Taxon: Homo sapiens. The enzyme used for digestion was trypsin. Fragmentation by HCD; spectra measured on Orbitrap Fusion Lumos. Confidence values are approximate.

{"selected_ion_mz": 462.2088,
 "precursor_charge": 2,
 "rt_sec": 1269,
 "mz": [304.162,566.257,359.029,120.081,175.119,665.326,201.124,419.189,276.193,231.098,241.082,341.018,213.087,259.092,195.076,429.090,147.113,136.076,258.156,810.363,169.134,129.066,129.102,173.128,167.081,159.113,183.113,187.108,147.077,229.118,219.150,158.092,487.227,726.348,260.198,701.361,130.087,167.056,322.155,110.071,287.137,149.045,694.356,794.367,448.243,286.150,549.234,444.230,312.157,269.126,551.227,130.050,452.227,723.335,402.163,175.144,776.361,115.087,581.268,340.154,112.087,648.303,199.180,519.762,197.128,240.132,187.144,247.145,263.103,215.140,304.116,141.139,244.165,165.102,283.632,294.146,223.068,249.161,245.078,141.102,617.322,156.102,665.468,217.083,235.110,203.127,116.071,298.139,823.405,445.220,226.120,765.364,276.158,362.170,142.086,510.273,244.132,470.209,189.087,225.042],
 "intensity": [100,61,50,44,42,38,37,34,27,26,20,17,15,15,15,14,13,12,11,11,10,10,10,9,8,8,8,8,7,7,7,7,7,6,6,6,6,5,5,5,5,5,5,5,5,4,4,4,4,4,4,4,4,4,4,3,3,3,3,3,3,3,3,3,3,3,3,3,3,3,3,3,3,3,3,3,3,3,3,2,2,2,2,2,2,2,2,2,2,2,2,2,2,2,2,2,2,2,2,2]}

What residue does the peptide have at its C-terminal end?
It is arginine (R).

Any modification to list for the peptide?
No modification to report.

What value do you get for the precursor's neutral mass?
Result 922.403 Da; calc: (m/z − 1.00728) × 2.

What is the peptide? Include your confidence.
{"EEVFDER": "firm, 99%"}

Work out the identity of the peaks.
175.12 (y1 +R), 304.16 (y2 +E), 419.19 (y3 +D), 566.26 (y4 +F), 283.63 (y4 2+), 665.33 (y5 +V), 794.37 (y6 +E), 259.09 (b2 +EE), 158.09 (y1-NH3), 286.15 (y2-H2O), 287.14 (y2-NH3), 402.16 (y3-NH3), 549.23 (y4-NH3), 648.30 (y5-NH3), 776.36 (y6-H2O), 241.08 (b2-H2O), 340.15 (b3-H2O), 231.10 (a2), 201.12 (EV-CO internal), 217.08 (DE-CO internal), 219.15 (VF-CO internal), 229.12 (EV internal), 235.11 (FD-CO internal), 245.08 (DE internal), 247.15 (VF internal), 263.10 (FD internal), 362.17 (VFD internal), 112.09 (imm. R-NH3), 120.08 (imm. F)

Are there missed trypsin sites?
No site was missed.

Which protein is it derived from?
Vinculin (VCL, P18206), residues 623 to 629.

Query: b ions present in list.
b2.

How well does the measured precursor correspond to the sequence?
Calculated m/z: 462.2089; error: -0.2 ppm.